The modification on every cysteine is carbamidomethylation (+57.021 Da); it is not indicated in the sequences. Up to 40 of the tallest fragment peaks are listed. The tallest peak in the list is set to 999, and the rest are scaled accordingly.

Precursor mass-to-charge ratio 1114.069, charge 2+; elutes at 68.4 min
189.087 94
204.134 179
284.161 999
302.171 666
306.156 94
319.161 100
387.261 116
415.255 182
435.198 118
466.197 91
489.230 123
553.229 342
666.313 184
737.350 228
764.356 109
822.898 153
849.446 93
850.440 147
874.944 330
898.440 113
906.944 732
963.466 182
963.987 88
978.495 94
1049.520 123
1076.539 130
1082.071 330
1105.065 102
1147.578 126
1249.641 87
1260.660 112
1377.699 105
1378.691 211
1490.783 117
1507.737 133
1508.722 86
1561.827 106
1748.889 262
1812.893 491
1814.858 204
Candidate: STLIPAHESELAQLALSM[Oxidation]DGK (confident, 99%)
Modifications: oxidation on M18; Calculated monoisotopic mass: 2226.1202 Da; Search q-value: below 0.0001; Protein match: WD repeat domain phosphoinositide-interacting protein 3 (Esi_0515_0001, D7G3N5); Position in protein: 176-196; Taxon: Ectocarpus siliculosus; Measured neutral mass: 2226.123 Da; Residues the ladder does not order: S1-T2, P5-A6, S9-L11, G20-K21
Fragment annotation:
284.161  b3-H2O
906.944  y17^2+
302.171  b3
1812.893  y17
553.229  y5
874.944  y17-CH4SO^2+
1082.071  parent-CH4SO^2+
1748.889  y17-CH4SO
737.350  y7
1378.691  y13
666.313  y6
415.255  b4
204.134  y2
822.898  y15^2+
850.440  y8
1507.737  y14
1049.520  y10
489.230  y5-CH4SO
435.198  internal PAHE
1490.783  b14
387.261  a4
1561.827  b15
1377.699  b13
1105.065  parent-H2O^2+
319.161  y3
978.495  y9
306.156  internal PAH
189.087  b2
849.446  b8
466.197  y4
1249.641  b12

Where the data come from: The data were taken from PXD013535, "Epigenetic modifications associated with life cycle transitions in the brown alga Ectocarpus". Sample source (organism): Ectocarpus siliculosus. Sample conditions: strain: Ec32; material: histones from isolated nuclei; extract: acid-extracted histones, SDS-PAGE gel band, protease digest. Peptides were generated by digestion with trypsin. Instrument: Q Exactive HF-X (fragmentation by HCD).